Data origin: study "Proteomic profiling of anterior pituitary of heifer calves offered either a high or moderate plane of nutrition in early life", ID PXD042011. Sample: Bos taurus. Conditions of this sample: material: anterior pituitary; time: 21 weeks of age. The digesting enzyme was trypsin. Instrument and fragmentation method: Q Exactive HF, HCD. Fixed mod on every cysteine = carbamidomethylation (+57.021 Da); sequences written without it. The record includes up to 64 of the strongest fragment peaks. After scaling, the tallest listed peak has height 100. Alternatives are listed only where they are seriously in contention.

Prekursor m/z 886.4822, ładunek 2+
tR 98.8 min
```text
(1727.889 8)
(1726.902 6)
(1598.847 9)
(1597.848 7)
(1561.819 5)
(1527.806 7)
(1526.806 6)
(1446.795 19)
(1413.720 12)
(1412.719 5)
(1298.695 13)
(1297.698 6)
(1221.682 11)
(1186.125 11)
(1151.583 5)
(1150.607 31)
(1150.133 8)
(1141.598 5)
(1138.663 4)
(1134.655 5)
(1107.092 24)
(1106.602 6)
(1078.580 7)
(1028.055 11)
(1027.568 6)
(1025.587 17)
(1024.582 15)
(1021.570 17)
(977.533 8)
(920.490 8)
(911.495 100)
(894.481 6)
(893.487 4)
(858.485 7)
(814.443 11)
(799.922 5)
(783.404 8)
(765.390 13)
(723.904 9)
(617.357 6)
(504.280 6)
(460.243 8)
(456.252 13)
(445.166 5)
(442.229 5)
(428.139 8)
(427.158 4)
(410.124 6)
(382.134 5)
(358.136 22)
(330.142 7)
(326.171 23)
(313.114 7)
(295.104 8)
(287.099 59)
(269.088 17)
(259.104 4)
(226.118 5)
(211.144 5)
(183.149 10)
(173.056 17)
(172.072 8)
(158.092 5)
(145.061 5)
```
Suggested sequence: PLDPQSIYQLIEISR
Chance of being right: 0.99
Also possible: n/a
Modifications: none; Chemical formula: C80H130N20O25; Explained intensity: 19%; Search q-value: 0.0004; Source protein: Secretogranin-2 (SCG2, P20616); Protein positions: 341-355; Precursor neutral mass: 1770.950 Da; Order not shown by the fragments: P1-L2, P4-Q5, Y8-L10, E12-S14
Peak annotations: 326.17 b3, 1446.80 y12, 1021.57 y8, 1221.68 y10, 183.15 a2, 1598.85 b14 isotope, 723.90 y12++, 1597.85 b14, 504.28 y4, 617.36 y5, 211.14 b2, 1561.82 y13, 1134.66 y9, 158.09 y1-NH3